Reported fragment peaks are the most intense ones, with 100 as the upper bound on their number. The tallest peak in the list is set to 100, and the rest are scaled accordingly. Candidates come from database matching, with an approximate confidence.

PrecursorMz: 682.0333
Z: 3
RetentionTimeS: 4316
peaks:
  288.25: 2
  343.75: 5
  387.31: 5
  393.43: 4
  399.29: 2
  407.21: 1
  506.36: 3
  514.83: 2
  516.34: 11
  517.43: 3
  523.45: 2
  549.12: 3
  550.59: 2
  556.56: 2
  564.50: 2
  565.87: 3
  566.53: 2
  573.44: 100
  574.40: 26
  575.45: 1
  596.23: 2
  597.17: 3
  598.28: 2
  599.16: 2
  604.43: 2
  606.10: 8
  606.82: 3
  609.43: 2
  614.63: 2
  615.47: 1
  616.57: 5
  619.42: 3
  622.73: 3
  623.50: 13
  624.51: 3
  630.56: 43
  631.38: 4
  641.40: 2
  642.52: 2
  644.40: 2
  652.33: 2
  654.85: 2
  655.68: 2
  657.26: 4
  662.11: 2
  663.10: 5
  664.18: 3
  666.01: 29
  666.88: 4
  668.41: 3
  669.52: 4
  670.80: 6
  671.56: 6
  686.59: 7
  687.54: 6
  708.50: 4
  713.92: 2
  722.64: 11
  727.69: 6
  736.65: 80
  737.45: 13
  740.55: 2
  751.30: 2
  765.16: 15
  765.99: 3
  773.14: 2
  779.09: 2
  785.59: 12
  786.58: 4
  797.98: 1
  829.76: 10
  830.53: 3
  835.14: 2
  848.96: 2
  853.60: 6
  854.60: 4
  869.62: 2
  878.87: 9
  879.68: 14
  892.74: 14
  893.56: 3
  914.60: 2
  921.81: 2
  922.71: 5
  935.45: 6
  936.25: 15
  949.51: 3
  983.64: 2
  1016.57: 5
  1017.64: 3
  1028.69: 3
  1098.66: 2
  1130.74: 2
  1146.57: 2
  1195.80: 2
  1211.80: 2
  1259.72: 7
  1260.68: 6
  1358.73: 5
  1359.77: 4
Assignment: LFDGAHVLYGGEVIGEVLR (prob. 99%)
Mods: none
Elemental formula: C94H146N24O27
Calculated monoisotopic mass: 2043.0789 Da
Mass error: -0.4 ppm
Intensity explained: 61%
Bond coverage: 11 of 18
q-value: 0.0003
Neutral mass: 2043.078 Da
Order taken from the database: L1-F2, D3-V7, L18-R19
Annotated peaks: y_5 573.44, b_14²⁺ 736.65, b_12²⁺ 630.56, y_5 13C 574.40, b_15²⁺ 765.16, y_17²⁺ 892.74, b_6-H2O 623.50, y_7 785.59, y_4 516.34, b_16²⁺ 829.76, b_17²⁺ 878.87, b_12 1259.72, y_6 686.59, b_8 853.60, b_12 13C 1260.68, b_9 1016.57, y_3 387.31, b_13 1358.73, y_6-NH3 669.52, b_13 13C 1359.77, y_7 13C 786.58, b_8 13C 854.60, b_6-H2O 13C 624.51, y_10 1028.69, b_11²⁺ 565.87, b_9 13C 1017.64, y_4 13C 517.43, y_2 288.25, b_11 1130.74, b_7 740.55

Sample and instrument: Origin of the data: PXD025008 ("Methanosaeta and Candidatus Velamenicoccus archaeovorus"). Experimental condition: run type: fraction series; organism: Methanosaeta and Candidatus Velamenicoccus archaeovorus (enrichment culture); material: cells; medium: methanogenic medium with limonene as carbon source; fraction: gel slice 10. The digesting enzyme was trypsin. The fragmentation method was CID, and the measurements were made on LTQ Orbitrap Velos. The fragment scans are low resolution (about ±0.5 m/z).